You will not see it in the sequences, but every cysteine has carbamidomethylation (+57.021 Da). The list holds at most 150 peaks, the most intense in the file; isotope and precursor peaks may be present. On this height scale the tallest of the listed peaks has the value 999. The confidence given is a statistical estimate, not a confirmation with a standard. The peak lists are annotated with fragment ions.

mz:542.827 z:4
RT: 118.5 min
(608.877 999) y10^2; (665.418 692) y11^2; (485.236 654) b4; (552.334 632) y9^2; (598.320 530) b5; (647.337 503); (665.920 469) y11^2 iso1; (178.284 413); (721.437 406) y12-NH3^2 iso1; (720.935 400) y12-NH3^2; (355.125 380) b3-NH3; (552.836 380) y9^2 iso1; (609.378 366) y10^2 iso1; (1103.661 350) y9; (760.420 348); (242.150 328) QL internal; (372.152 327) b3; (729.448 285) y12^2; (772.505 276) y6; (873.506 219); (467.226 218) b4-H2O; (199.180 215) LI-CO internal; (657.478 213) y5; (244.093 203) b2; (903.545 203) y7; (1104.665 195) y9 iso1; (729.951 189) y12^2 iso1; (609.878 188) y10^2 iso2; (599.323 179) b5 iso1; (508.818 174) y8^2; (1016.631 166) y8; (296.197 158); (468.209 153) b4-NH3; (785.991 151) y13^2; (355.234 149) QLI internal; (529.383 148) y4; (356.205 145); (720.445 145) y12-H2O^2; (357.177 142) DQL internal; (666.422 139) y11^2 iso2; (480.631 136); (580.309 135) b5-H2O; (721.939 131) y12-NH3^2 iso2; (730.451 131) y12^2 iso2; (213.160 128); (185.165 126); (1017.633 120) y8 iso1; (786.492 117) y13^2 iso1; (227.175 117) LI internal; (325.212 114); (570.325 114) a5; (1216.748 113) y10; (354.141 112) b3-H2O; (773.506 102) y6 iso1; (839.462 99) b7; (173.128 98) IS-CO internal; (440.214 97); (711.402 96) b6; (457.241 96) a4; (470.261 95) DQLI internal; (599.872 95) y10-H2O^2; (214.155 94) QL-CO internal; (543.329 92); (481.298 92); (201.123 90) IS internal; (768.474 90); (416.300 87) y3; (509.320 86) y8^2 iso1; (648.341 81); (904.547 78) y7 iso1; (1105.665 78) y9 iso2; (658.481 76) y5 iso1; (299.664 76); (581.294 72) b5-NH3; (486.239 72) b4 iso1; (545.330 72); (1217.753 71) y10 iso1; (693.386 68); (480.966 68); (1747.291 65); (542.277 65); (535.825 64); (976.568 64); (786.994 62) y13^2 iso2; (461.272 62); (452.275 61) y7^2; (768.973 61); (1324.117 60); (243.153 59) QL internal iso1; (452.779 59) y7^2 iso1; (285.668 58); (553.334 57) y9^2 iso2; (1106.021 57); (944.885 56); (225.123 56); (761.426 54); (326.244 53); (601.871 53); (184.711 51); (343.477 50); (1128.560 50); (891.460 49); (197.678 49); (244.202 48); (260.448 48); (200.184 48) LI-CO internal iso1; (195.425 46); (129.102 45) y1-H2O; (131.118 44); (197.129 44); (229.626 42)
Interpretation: QDQLILQIISLMDKLLRK
P(correct): 0.99
Share of listed intensity explained: 76% | Observed mass: 2167.279 Da | Residues the ladder does not order: Q1-D2, L16-K18

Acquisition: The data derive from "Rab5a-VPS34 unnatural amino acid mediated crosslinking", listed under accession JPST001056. Derived from Homo sapiens. Experimental condition: material: SDS-PAGE gel band of crosslinked product (~126 kDa); treatment: crosslinking with Rab5a(Q79L)-GTP carrying BrCO6K at position 84; crosslinking partner: VPS34 complex II. Protein cleavage by trypsin. Run on Orbitrap Fusion Lumos.